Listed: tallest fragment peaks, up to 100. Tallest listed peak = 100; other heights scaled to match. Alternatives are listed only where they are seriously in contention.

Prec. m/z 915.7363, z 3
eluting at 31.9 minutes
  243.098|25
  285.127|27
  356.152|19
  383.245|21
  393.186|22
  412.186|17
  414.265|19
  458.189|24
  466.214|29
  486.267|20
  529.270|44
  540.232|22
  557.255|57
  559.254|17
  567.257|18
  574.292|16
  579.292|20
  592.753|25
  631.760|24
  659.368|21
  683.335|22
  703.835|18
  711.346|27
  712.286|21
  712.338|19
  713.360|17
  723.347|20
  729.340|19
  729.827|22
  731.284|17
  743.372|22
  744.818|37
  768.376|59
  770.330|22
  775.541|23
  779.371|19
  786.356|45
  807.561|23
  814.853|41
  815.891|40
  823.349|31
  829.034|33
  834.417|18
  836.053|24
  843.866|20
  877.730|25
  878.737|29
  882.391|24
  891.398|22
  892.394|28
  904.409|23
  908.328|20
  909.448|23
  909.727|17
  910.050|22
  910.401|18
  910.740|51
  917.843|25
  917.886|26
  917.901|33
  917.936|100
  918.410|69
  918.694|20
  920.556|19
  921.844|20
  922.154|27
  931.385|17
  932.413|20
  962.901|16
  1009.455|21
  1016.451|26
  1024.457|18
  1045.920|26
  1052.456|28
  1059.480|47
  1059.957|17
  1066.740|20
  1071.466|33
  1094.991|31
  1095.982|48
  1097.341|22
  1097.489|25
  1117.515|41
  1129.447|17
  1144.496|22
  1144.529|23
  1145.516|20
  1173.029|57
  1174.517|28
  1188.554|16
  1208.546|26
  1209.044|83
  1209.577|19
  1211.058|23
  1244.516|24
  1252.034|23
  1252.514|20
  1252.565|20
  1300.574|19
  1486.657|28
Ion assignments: y4 414.265 | y5 +C(cam) 574.292 | y6 +H 711.346 | y7 +G 768.376 | y8 2+ +Y 466.214 | y9 +W 1117.515 | y9 2+ 559.254 | y10 +A 1188.554 | y12 2+ +FA 703.835 | y15 2+ +SQC(cam) 891.398 | y18 2+ +AQH 1059.480 | y19 2+ +A 1094.991 | y20 2+ +V 1144.529 | y21 2+ +G 1173.029 | y22 2+ +A 1208.546 | y25 3+ +GAS 877.730 | b6 458.189 | b7 +V 557.255 | b15 1486.657 | b17 2+ +AA 814.853 | y15-H2O 2+ 882.391 | b7-NH3 540.232 | b16-H2O 2+ 770.330 | a7 529.270 | p-H2O 3+ 909.727
Match: NGASAGVAAQHSQC(cam)FAAWYGHC(cam)PGLK
Confidence: firm, 99%
PTMs: carbamidomethylation on C14 and carbamidomethylation on C22
Chemical formula: C119H173N37O35S2
Calculated mass: 2744.2336 Da
Explained intensity: 28%
Bonds covered: 16 of 25
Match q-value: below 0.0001

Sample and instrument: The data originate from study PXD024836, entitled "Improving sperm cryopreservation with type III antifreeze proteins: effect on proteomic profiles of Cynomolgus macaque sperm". The sample: organism: Macaca fascicularis; material: sperm. The digest was prepared with trypsin. Spectrometer: timsTOF Pro.